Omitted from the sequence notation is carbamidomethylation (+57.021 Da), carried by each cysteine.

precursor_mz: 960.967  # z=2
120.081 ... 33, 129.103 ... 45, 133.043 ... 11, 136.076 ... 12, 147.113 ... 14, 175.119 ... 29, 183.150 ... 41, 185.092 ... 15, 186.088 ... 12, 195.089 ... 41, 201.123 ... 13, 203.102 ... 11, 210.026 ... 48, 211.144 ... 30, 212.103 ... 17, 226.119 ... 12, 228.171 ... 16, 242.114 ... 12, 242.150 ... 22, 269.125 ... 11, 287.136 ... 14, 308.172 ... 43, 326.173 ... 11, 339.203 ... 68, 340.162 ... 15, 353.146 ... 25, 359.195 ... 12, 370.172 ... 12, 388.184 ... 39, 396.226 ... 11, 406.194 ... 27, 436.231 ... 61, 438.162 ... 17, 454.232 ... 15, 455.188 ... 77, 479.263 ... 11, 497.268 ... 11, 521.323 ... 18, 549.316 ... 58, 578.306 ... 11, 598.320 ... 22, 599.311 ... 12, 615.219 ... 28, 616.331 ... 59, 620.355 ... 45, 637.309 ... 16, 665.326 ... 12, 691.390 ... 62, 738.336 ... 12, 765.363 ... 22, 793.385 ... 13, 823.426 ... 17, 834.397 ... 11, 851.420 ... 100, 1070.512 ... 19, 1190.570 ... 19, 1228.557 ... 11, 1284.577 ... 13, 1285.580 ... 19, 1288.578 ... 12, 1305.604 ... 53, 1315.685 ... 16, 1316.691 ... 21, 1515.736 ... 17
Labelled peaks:
y4	406.194
y6	616.331
y10	1070.512
b2	195.089
b3	308.172
b4	436.231
b5	549.316
b6	620.355
b7	691.390
b8	851.420
b11	1190.570
b12	1305.604
b14	1515.736
y2-H2O	203.102
y4-H2O	388.184
y6-H2O	598.320
b8-NH3	834.397
b12-NH3	1288.578
a5	521.323
a8	823.426
internal PL-CO	183.150
internal QG	186.088
internal PL	211.144
internal PN	212.103
internal LQ	242.150
internal QGT-H2O	269.125
internal QGT	287.136
internal DPL	326.173
internal PLQ	339.203
internal PNQ	340.162
internal PLQG	396.226
internal QDPL	454.232
internal PNQD	455.188
internal PNQDPL	665.326
immonium C(cam)	133.043
Sequence: GHLQIAACPNQDPLQGTT
Chance of being right: 0.99
Not ruled out: n/a
Modified residues: only the fixed ones; Elemental formula: C80H129N25O28S; Share of listed intensity explained: 67%; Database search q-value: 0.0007; From protein: Superoxide dismutase [Mn], mitochondrial (SOD2, P04179); Residues: 157-174; Species: Homo sapiens; Termini: one end was not made by the enzyme; Order not fixed by the main ion series: G1-H2, P9-Q11, P13-L14, Q15-T18

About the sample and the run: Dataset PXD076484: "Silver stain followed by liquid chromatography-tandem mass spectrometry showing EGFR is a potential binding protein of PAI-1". This sample is of Homo sapiens origin. Experimental condition: strain: Panc-1; material: pancreatic ductal adenocarcinoma cells; treatment: pull-down with bait Flag-PAI-1; extract: anti-Flag immunoprecipitate. Digestion protease: trypsin. Peptides were fragmented with HCD and the spectra were recorded on Q Exactive Plus.